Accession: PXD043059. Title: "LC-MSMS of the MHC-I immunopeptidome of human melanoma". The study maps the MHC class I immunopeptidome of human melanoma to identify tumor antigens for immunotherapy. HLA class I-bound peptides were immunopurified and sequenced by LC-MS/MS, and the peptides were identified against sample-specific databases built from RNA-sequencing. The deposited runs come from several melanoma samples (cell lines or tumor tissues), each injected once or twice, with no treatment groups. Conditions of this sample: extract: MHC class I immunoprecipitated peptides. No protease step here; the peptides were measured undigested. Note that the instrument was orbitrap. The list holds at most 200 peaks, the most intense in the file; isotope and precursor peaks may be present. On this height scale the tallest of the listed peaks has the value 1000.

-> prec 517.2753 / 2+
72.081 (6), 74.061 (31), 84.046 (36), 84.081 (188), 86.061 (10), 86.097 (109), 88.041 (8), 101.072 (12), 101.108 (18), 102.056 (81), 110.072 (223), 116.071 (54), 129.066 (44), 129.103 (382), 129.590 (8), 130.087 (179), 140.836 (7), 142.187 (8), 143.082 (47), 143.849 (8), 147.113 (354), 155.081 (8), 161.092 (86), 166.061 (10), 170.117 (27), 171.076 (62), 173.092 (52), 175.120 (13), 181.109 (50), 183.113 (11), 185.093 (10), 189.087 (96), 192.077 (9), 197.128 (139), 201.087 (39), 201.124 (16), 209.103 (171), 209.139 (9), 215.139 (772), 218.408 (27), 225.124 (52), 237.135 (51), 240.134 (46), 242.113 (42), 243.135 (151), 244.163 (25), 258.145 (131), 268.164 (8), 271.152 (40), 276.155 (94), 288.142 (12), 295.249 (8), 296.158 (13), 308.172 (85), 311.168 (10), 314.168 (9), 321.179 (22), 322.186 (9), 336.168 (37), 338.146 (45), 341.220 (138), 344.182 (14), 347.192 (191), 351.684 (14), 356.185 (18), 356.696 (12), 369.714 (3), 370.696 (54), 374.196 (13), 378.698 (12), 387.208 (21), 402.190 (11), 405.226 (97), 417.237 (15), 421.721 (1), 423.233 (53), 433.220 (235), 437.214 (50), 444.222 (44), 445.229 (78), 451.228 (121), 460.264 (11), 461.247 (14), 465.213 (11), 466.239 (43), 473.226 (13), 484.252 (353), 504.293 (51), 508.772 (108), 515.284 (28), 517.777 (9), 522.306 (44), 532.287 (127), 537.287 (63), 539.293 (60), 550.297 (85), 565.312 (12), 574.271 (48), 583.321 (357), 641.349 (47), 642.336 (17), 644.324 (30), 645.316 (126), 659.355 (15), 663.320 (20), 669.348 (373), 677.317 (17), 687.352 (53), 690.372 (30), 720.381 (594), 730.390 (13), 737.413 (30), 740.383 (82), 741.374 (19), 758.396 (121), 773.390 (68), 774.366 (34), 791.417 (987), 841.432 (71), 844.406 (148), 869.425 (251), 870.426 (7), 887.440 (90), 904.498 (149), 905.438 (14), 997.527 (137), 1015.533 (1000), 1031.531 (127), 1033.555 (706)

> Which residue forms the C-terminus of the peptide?
K, lysine.

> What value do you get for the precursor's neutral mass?
1032.536 Da, where the mass equals 2 times (m/z − 1.00728).

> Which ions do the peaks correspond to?
147.113 (y1) | 276.155 (y2) | 347.192 (y3) | 484.252 (y4) | 583.321 (y5) | 720.381 (y6) | 791.417 (y7) | 904.498 (y8) | 243.135 (b2) | 314.168 (b3) | 451.228 (b4) | 550.297 (b5) | 687.352 (b6) | 344.182 (b6++) | 758.396 (b7) | 887.440 (b8) | 444.222 (b8++) | 129.103 (y1-H2O) | 130.087 (y1-NH3) | 258.145 (y2-H2O) | 466.239 (y4-H2O) | 565.312 (y5-H2O) | 351.684 (y6-H2O++) | 387.208 (y7-H2O++) | 225.124 (b2-H2O) | 296.158 (b3-H2O) | 433.220 (b4-H2O) | 532.287 (b5-H2O) | 669.348 (b6-H2O) | 740.383 (b7-H2O) | 370.696 (b7-H2O++) | 869.425 (b8-H2O) | 102.056 (a1) | 215.139 (a2) | 423.233 (a4) | 522.306 (a5) | 173.092 (internal AE-CO) | 181.109 (internal AH-CO) | 201.087 (internal AE) | 209.103 (internal AH) | 209.139 (internal HV-CO) | 237.135 (internal HV) | 308.172 (internal AHV) | 322.186 (internal IAH) | 338.146 (internal HAE) | 374.196 (internal HVH) | 437.214 (internal VHAE) | 445.229 (internal AHVH) | 72.081 (Imm-V) | 84.046 (Imm-E-H2O) | 84.081 (Imm-K-NH3) | 86.097 (Imm-L/I) | 101.108 (Imm-K) | 110.072 (Imm-H) | 870.426 (b8-H2O isotope)

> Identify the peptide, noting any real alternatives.
EIAHVHAEK [firm, 99%]